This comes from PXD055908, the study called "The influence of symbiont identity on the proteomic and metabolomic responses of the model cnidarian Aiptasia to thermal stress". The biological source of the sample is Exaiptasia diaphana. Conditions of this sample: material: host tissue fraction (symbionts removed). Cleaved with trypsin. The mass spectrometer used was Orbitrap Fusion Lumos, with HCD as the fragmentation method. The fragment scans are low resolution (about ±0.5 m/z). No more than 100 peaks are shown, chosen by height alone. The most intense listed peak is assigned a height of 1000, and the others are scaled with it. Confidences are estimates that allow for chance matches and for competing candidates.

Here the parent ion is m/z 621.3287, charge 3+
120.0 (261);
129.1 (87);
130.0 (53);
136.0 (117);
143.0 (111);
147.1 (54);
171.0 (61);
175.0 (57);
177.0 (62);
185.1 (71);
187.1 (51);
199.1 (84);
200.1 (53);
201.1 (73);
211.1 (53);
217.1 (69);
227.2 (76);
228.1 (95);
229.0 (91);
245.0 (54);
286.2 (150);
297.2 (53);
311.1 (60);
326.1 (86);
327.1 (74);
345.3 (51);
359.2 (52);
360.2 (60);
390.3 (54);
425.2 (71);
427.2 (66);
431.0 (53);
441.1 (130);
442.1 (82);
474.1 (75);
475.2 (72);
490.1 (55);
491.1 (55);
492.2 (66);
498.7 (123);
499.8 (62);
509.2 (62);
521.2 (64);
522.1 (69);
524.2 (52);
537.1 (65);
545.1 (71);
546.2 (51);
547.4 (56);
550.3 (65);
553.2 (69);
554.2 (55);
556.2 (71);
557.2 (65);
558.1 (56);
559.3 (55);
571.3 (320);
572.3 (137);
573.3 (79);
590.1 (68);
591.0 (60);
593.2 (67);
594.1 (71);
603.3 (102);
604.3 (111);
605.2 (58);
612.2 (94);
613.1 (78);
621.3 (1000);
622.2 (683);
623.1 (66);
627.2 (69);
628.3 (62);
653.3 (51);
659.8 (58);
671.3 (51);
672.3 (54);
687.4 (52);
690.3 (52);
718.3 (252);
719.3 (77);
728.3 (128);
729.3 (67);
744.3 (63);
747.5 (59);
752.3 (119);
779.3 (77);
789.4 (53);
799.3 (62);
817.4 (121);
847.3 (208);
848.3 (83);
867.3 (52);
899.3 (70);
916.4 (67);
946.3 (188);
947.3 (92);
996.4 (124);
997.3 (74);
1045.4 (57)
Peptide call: AGVYTPEVVVEFPEAVR
Chance of being right: 0.99
Formula: C86H132N20O26
Monoisotopic mass: 1860.9622 Da
Backbone bonds with an ion: 9 of 16
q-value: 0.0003
Precursor neutral mass: 1860.964 Da
What each peak is:
ion	m/z
y1	175.0
y3	345.3
y5	571.3
y5++	286.2
y7	847.3
y8	946.3
y9	1045.4
y15++	867.3
b2	129.1
b3	228.1
b5	492.2
b8	817.4
b9	916.4
y6 or b7	718.3
F immonium	120.0
Y immonium	136.0
y5 isotope	572.3
y7 isotope	848.3
y8 isotope	947.3